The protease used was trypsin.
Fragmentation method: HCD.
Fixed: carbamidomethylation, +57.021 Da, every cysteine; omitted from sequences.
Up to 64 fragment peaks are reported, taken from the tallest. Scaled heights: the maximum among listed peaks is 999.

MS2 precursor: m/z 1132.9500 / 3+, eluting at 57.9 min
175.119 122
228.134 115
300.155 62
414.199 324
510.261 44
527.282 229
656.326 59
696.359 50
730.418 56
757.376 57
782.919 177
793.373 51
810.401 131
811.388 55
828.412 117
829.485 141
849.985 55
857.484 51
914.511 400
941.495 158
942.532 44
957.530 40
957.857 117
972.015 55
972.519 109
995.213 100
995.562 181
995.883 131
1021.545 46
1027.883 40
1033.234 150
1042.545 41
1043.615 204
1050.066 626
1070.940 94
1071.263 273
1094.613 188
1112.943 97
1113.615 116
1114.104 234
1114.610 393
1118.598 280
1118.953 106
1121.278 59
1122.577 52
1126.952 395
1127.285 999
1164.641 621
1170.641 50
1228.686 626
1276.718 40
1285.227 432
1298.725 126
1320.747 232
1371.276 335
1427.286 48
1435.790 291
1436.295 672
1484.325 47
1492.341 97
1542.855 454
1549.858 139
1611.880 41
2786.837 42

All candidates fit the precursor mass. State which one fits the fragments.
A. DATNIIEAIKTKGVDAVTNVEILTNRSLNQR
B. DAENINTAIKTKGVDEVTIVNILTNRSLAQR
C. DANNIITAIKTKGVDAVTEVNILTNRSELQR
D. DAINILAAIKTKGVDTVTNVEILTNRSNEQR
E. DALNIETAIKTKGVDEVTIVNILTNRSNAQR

Answer: E
Matched b and y ion counts: 16 for A, 5 for B, 2 for C, 7 for D and 25 for E.

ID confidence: 0.99
Fragment ions: {"y1+": 175.12, "int(LN)": 228.13, "b3+": 300.16, "b4+": 414.20, "b5-NH3+": 510.26, "b5+": 527.28, "b6+": 656.33, "b7+": 757.38, "b8-H2O+": 810.40, "b8-NH3+": 811.39, "b8+": 828.41, "y15++": 849.99, "y16++": 914.51, "b9+": 941.50, "y17++": 972.02, "y17++ 13C": 972.52, "y18++": 1021.55, "y28+++": 1033.23, "y9-NH3+": 1042.55, "y19++": 1050.07, "y29+++": 1070.94, "y30+++": 1094.61, "y20++": 1114.10, "y20++ 13C": 1114.61, "parent-H2O+++": 1126.95, "parent-NH3+++": 1127.29, "y21++": 1164.64, "b11+": 1170.64, "y22++": 1228.69, "b24++": 1276.72, "y23++": 1285.23, "b12+": 1298.73, "y24++": 1320.75, "y25++": 1371.28, "y26-NH3++": 1427.29, "y26++": 1435.79, "y26++ 13C": 1436.30, "y27++": 1492.34, "b30++": 1611.88}